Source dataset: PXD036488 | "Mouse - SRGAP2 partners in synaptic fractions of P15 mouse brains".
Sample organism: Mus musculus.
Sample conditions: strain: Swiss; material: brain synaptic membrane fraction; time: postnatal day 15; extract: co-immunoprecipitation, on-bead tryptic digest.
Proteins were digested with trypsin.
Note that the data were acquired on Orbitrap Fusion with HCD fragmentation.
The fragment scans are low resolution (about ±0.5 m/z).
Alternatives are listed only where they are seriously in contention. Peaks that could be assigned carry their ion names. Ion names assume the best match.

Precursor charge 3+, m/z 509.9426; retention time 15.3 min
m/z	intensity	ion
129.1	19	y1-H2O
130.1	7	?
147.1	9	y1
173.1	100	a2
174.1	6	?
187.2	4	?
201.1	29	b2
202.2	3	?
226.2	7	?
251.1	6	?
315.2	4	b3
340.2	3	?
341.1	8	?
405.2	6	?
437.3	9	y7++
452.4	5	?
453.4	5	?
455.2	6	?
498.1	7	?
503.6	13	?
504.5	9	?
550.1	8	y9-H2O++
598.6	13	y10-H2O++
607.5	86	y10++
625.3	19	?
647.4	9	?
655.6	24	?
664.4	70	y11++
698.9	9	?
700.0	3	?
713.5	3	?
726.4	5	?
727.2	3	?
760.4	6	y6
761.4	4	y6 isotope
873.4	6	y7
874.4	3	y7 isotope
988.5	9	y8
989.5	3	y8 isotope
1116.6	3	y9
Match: SLNPQDIKENNKK
Confidence: confident
Modified residues: none; Molecular formula: C64H110N20O23; Theoretical neutral mass: 1526.8053 Da; Mass error: +0.5 ppm; Share of listed intensity explained: 69%; Cleavages seen: 7 of 12; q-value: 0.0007; Protein match: EH domain-binding protein 1 (Ehbp1, Q69ZW3); Species: Mus musculus; Precursor neutral mass: 1526.806 Da; Order taken from the database: S1-L2, K8-K12